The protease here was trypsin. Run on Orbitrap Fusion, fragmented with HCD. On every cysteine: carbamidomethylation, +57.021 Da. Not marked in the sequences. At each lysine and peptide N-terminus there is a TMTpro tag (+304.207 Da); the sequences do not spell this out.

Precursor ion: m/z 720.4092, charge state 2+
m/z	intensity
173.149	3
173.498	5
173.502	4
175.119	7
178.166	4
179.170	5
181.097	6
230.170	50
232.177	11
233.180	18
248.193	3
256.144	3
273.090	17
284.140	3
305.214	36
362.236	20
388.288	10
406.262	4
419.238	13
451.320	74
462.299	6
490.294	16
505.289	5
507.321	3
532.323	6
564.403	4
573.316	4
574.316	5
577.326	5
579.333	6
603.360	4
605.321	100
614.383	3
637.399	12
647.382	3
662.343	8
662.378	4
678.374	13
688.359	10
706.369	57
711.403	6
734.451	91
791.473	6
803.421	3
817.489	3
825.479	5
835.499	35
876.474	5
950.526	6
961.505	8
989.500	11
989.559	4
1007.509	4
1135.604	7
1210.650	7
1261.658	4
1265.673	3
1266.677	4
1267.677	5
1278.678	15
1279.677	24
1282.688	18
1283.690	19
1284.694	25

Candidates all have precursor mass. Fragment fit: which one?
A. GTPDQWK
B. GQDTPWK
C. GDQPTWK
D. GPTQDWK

GQDTPWK, candidate B. Ion types: b and y; matched: 5 for A, 11 for B, 7 for C and 5 for D.

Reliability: 0.99
Assignments:
  451.320 y1 +K
  637.399 y2 +W
  734.451 y3 +P
  835.499 y4 +T
  950.526 y5 +D
  362.236 b1 +G
  490.294 b2 +Q
  605.321 b3 +D
  706.369 b4 +T
  803.421 b5 +P
  989.500 b6 +W
  817.489 y4-18
  688.359 b4-18
  462.299 a2
  577.326 a3
  678.374 a4
  961.505 a6
  711.403 prec-18^2
  256.144 int PW-28
  284.140 int PW
  305.214 cleaved tag